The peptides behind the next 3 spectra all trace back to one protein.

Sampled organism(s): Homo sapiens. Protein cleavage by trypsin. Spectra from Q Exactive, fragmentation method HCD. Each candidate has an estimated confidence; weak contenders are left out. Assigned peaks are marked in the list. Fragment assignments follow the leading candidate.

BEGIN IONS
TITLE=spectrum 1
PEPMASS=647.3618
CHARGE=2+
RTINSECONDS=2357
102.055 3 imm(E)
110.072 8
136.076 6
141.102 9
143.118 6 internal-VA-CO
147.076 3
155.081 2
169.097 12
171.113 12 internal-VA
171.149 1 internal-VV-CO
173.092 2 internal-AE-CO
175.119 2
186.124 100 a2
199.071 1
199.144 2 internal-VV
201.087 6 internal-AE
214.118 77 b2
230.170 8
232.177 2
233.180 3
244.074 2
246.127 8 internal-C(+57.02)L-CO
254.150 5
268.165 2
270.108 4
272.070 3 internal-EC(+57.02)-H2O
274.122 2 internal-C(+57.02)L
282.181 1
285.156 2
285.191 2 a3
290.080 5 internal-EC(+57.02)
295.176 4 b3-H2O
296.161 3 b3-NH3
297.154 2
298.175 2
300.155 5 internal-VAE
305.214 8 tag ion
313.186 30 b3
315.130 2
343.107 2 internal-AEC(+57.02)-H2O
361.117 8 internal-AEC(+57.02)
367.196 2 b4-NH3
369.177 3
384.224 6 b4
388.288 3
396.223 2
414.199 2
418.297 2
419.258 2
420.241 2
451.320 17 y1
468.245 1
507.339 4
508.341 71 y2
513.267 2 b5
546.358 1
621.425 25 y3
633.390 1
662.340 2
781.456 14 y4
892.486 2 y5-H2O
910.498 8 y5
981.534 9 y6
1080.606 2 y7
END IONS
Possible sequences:
* NVVAEC(+57.02)LGK(+304.21) (0.99)

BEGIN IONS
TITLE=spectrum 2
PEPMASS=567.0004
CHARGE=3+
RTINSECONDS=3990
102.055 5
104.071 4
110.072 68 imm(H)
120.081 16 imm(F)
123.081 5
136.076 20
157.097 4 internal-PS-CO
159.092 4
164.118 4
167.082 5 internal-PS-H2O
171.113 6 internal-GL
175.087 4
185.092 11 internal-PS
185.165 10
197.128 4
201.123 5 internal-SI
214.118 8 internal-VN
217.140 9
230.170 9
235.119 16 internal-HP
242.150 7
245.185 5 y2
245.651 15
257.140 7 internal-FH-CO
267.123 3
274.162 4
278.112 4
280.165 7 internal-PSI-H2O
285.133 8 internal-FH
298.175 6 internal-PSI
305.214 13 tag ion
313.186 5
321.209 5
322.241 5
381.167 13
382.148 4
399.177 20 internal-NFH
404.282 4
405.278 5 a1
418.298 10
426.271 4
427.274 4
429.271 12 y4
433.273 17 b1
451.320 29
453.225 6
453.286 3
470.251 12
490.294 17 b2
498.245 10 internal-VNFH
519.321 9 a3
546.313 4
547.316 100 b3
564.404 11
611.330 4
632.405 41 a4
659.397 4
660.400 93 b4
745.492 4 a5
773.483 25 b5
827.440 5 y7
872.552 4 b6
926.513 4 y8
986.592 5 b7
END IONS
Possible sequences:
* (+304.21)-QGGLLVNFHPSIL (0.99)

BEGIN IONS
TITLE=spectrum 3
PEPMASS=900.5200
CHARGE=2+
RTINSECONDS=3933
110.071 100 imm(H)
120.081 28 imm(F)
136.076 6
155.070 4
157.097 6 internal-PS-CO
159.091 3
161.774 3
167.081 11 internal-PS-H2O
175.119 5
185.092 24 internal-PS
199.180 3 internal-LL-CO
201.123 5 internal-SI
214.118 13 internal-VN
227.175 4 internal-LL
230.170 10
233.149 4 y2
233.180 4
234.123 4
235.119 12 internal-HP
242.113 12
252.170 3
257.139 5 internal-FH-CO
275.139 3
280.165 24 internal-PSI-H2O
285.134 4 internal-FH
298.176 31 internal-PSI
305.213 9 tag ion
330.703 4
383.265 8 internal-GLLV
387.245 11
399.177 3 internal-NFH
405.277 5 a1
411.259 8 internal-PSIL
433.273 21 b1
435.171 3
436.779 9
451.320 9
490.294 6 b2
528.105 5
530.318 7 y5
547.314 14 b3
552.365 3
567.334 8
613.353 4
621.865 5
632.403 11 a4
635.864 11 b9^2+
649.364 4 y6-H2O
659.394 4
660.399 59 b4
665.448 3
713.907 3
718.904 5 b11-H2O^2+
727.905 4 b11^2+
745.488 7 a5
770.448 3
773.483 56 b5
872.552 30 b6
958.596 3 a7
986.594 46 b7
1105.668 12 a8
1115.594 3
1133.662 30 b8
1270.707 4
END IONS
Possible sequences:
* (+304.21)-QGGLLVNFHPSILT (0.98)

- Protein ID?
  Cullin-associated NEDD8-dissociated protein 1 (CAND1, Q86VP6).

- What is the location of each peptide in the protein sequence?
  QGGLLVNFHPSIL (165-177), QGGLLVNFHPSILT (165-178), NVVAECLGK (949-957).

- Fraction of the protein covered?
  23 of its 1230 residues (2%).